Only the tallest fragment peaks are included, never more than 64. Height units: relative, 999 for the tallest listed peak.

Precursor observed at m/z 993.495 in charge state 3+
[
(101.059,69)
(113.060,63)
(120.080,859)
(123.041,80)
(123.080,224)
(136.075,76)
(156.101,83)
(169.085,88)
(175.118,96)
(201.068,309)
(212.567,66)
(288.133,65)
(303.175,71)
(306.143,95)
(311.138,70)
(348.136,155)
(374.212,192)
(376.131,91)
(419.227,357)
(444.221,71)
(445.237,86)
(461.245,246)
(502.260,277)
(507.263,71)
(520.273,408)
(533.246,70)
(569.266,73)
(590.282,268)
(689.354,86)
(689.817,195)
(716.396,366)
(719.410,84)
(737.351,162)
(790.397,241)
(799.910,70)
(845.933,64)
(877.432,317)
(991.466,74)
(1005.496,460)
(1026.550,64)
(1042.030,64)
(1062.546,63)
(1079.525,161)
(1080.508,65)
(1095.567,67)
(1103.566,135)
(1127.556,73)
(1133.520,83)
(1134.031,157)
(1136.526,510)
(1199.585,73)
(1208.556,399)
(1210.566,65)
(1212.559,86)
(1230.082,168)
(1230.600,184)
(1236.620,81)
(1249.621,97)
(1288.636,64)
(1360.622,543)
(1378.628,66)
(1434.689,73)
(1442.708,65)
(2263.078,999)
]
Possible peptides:
  ASFITPVPGGVGPM(+15.99)TVAMLMQSTVESAQR [70%]
  ASFITPVPGGVGPMTVAM(+15.99)LMQSTVESAQR [30%]
Taxon: Mus musculus | Measured neutral mass: 2977.463 Da
Peak labels under the best match:
imm(F): 120.080
y1: 175.118
b3-H2O: 288.133
y2: 303.175
b3: 306.143
y3: 374.212
b4: 419.227
y4-NH3: 444.221
y4: 461.245
b5-H2O: 502.260
b5: 520.273
y5: 590.282
y6: 689.354
b7: 716.396
y7: 790.397
y8: 877.432
y9: 1005.496
b11: 1026.550
y10: 1136.526
y24²⁺: 1230.082
y11: 1249.621
y22: 2263.078

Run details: The study's record names Homo sapiens and Mus musculus. Recorded for this sample: method: HCD, Orbitrap MS/MS peak list (MaxQuant). Enzyme used for proteolysis: trypsin. The software merged each recognised isotope cluster into one peak at charge 1.